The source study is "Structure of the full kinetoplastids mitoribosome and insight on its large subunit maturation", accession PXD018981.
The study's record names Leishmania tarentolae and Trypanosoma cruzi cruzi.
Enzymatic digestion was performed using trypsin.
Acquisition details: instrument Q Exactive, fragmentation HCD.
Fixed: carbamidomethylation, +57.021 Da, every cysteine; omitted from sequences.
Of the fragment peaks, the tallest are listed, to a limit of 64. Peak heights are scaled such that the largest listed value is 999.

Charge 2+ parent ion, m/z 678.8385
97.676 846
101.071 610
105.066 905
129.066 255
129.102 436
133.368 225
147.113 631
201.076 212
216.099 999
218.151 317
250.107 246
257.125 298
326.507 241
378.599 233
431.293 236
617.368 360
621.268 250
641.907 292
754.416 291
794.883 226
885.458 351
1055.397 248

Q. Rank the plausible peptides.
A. SQQQMHLNATAK
Estimated confidence: 99%
Next best: none close

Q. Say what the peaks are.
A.
216.099 b(2)
147.113 y(1)
101.071 imm. Q
129.102 y(1)-H2O
617.368 y(6)
885.458 y(8)
218.151 y(2)
754.416 y(7)

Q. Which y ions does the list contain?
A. y1, y2, y6, y7 and y8.

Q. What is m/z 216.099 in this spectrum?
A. Identity of m/z 216.099: b(2) - the first 2 residues (SQ), charge 1+.

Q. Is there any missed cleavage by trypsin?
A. There are none.